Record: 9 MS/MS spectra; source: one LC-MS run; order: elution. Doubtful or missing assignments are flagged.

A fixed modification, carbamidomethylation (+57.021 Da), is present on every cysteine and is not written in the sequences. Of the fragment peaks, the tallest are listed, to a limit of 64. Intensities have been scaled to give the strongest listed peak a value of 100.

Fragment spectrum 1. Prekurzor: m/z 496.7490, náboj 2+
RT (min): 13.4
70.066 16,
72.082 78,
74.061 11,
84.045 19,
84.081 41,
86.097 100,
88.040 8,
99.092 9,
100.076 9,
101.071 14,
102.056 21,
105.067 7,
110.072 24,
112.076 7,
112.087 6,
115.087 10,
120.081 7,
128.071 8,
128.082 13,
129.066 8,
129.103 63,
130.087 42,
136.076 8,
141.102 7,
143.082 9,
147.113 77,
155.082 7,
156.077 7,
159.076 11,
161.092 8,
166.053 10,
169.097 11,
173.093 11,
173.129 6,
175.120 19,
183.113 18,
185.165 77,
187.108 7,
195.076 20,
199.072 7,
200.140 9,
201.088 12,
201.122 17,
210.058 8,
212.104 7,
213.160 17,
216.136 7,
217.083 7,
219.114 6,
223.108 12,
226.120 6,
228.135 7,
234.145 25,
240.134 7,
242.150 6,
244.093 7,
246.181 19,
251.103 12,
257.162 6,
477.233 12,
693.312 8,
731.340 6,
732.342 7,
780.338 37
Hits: {"VLSSENESK": "more likely than not, 75%"}
Ions assigned: immonium V (72.082), immonium E-H2O (84.045), immonium K-NH3 (84.081), immonium L/I (86.097), immonium E (102.056), y1-H2O (129.103), y1-NH3 (130.087), y1 (147.113), internal-LS-CO (173.129), internal-LS-H2O (183.113), a2 (185.165), internal-SE-H2O (199.072), internal-LS (201.122), b2 (213.160), y2-H2O (216.136), internal-SE (217.083), y2 (234.145), internal-EN (244.093), y4 (477.233), y6 (693.312), y7 (780.338)

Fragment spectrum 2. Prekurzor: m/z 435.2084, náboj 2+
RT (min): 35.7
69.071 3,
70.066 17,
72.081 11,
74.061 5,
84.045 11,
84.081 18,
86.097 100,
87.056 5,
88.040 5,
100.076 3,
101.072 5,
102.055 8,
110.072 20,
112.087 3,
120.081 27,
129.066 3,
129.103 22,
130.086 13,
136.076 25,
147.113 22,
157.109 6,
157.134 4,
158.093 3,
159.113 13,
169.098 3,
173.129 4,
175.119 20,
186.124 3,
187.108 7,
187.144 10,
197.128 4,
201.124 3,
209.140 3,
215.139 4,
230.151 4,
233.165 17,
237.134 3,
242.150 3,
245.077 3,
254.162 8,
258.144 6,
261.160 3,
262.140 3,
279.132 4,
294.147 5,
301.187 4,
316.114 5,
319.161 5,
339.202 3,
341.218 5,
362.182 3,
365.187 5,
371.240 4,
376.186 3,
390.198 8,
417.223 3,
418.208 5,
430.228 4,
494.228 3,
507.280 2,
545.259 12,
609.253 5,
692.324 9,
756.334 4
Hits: {"IFDEAM[Oxidation]K": "highly likely, 95%"}
Theoretical neutral mass: 868.4001 Da
Bonds covered: 6 of 6
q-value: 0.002
Protein: UBX domain-containing protein (CELE_H40L08.1, O45628)
Order not fixed by the main ion series: none
Ions assigned: immonium E-H2O (84.045), immonium K-NH3 (84.081), immonium L/I (86.097), immonium D (88.040), immonium E (102.055), immonium F (120.081), y1-H2O (129.103), y1-NH3 (130.086), y1 (147.113), y2-CH4SO (230.151), a2 (233.165), b2 (261.160), y2 (294.147), y3-CH4SO (301.187), internal-DEA (316.114), y3 (365.187), b3 (376.186), y4-CH4SO (430.228), y4 (494.228), y5-CH4SO (545.259), y5 (609.253), y6-CH4SO (692.324), y6 (756.334)

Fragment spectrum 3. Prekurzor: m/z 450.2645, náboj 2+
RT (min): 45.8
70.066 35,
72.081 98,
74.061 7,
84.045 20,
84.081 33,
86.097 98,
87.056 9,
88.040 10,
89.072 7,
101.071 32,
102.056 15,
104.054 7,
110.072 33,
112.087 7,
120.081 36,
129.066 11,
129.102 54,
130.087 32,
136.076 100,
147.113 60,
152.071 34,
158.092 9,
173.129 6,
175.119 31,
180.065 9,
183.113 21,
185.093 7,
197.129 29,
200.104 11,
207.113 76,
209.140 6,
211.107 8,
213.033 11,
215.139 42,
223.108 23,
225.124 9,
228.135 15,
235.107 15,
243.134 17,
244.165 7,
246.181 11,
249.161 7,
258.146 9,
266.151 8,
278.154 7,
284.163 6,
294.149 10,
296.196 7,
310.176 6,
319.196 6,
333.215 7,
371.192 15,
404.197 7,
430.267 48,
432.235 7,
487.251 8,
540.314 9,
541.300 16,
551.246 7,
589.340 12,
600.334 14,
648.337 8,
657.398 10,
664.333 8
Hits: {"ELVQPSVK": "highly likely, 85%"}
Theoretical neutral mass: 898.5124 Da
Bonds covered: 5 of 7
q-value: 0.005
Protein: Gamma-glutamyltranspeptidase 1 (CELE_T03D8.6, B5BM47)
Order not fixed by the main ion series: E1-L2, V3-Q4
Ions assigned: immonium P (70.066), immonium V (72.081), immonium E-H2O (84.045), immonium K-NH3 (84.081), immonium L/I (86.097), immonium Q (101.071), a1 (102.056), y1-H2O (129.102), y1-NH3 (130.087), y1 (147.113), a2 (215.139), b2-H2O (225.124), b2 (243.134), y2 (246.181), internal-PSV-H2O (266.151), internal-PSV (284.163), y3 (333.215), y4 (430.267), y5-H2O (540.314), y5-NH3 (541.300), y6 (657.398)

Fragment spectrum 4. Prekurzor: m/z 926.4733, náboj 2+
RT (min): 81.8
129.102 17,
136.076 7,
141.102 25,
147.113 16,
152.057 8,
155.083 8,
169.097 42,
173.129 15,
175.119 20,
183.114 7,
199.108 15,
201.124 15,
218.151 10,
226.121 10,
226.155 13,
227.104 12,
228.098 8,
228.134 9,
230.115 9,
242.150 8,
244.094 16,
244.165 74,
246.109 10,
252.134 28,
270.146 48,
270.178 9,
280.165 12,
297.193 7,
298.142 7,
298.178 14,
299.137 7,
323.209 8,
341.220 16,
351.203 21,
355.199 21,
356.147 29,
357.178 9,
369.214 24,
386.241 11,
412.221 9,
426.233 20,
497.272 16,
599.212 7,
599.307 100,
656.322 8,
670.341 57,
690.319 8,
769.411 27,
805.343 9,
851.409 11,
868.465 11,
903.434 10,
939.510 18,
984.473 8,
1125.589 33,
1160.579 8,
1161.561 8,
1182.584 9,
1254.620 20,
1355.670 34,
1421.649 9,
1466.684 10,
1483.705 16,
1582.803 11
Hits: unassigned

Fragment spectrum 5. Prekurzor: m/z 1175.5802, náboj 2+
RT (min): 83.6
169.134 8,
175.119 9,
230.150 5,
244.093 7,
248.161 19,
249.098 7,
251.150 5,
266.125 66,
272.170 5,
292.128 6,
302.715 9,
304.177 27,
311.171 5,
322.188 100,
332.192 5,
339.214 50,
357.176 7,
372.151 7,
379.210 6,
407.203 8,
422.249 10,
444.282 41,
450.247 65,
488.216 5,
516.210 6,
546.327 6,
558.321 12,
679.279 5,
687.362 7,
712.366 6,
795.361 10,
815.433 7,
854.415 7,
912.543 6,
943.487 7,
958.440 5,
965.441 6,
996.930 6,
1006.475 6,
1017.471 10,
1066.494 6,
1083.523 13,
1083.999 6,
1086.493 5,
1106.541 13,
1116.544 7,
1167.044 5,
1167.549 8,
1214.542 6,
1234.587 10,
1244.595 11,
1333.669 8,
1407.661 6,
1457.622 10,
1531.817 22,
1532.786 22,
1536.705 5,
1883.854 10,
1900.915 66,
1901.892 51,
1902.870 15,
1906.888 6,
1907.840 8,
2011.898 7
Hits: unassigned

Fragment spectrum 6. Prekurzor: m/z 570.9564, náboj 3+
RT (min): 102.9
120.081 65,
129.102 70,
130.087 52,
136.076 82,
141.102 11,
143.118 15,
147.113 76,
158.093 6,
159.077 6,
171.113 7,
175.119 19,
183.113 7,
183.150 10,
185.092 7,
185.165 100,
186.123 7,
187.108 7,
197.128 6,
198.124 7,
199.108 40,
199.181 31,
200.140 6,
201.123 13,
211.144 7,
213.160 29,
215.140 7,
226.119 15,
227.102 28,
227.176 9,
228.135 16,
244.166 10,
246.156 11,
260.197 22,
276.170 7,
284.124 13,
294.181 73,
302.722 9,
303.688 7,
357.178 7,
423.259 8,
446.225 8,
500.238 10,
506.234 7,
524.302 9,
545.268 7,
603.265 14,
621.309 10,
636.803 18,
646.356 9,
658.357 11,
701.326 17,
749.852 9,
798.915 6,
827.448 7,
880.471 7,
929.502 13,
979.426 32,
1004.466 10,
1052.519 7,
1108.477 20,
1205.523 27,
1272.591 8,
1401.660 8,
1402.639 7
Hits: {"VIPEGYGDRPFADFK": "almost certain, 98%"}
Theoretical neutral mass: 1709.8413 Da
Bonds covered: 7 of 14
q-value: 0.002
Protein: UPF0462 protein C4orf33 homolog (C33A12.3, Q18357)
Order not fixed by the main ion series: V1-I2, G5-Y6, G7-D8, R9-D13
Ions assigned: immonium F (120.081), y1-H2O (129.102), y1-NH3 (130.087), immonium Y (136.076), y1 (147.113), internal-IP-CO (183.150), a2 (185.165), internal-PE-CO (199.108), internal-IP (211.144), b2 (213.160), internal-PE (227.102), y2-H2O (276.170), internal-PEG (284.124), y2 (294.181), y13³⁺ (500.238), y11²⁺ (636.803), y12²⁺ (701.326), y13²⁺ (749.852), y7 (880.471), y9 (1052.519), y11 (1272.591)

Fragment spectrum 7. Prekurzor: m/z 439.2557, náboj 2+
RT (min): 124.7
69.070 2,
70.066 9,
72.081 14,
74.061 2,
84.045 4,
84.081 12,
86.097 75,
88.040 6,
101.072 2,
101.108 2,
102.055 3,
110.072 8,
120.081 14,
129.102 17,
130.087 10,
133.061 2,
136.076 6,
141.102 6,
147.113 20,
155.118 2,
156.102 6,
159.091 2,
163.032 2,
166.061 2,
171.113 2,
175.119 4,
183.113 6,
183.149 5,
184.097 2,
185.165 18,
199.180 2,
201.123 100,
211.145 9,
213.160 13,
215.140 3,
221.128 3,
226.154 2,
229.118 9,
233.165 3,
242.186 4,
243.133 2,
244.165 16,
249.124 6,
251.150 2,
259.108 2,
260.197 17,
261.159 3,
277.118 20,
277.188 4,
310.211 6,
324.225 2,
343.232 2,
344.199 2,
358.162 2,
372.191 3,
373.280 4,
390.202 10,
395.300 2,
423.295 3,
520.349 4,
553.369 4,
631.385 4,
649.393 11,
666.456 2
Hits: {"DIEFILK": "highly likely, 85%"}
Theoretical neutral mass: 876.4957 Da
Bonds covered: 5 of 6
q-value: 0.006
Protein: Transcription initiation factor TFIID subunit 12 (taf-12, Q9U226)
Order not fixed by the main ion series: D1-I2
Ions assigned: immonium E-H2O (84.045), immonium K-NH3 (84.081), immonium L/I (86.097), a1 (88.040), immonium K (101.108), immonium E (102.055), immonium F (120.081), y1-H2O (129.102), y1-NH3 (130.087), y1 (147.113), a2 (201.123), internal-IE-CO (215.140), b2 (229.118), internal-FI-CO (233.165), y2-H2O (242.186), internal-IE (243.133), internal-EF-CO (249.124), internal-EF-H2O (259.108), y2 (260.197), internal-FI (261.159), internal-EF (277.118), b3 (358.162), internal-IEF-H2O (372.191), y3 (373.280), internal-IEF (390.202), y4 (520.349), y5-H2O (631.385), y5 (649.393)

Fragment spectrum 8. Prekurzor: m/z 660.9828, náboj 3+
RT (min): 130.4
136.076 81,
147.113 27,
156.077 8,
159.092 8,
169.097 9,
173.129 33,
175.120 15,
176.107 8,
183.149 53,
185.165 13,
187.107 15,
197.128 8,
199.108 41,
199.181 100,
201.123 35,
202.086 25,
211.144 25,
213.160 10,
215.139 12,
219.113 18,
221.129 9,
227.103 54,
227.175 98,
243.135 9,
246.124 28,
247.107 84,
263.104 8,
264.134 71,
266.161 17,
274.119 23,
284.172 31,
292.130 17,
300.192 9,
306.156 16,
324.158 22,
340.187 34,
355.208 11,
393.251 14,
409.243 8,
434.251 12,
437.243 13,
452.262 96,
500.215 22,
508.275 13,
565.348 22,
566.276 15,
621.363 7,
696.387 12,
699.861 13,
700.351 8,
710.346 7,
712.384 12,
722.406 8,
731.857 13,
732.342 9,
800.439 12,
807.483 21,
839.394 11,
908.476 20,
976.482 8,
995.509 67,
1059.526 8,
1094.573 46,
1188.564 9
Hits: no confident match
Some peaks fit a peptide that may have been co-isolated: LLVSGETIDFVK, charge 2, m/z 660.88; its peaks: y1 (147.113), b2 (227.175), y3 (393.251), y4 (508.275), y5 (621.363), y6 (722.406), y8 (908.476), y9 (995.509), y10 (1094.573)

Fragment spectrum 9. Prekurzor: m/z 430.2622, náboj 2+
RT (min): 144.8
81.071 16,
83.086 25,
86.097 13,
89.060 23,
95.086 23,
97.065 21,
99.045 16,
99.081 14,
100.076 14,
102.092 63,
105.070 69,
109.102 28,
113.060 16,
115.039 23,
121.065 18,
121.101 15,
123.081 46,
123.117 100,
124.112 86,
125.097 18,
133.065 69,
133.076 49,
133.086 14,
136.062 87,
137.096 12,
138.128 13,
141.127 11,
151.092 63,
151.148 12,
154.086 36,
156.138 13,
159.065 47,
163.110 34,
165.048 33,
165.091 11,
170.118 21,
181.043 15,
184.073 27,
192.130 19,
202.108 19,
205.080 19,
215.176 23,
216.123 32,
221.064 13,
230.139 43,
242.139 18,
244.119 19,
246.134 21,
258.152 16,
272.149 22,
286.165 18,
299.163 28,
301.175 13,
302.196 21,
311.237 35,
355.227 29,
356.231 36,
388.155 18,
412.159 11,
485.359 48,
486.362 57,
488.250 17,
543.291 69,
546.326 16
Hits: no reliable match

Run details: The study covers Caenorhabditis elegans and Homo sapiens. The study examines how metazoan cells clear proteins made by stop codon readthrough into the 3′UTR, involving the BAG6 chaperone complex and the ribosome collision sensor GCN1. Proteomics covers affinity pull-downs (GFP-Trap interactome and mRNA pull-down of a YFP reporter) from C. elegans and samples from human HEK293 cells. The digest was prepared with trypsin. How were the spectra acquired? On Q Exactive HF, using HCD.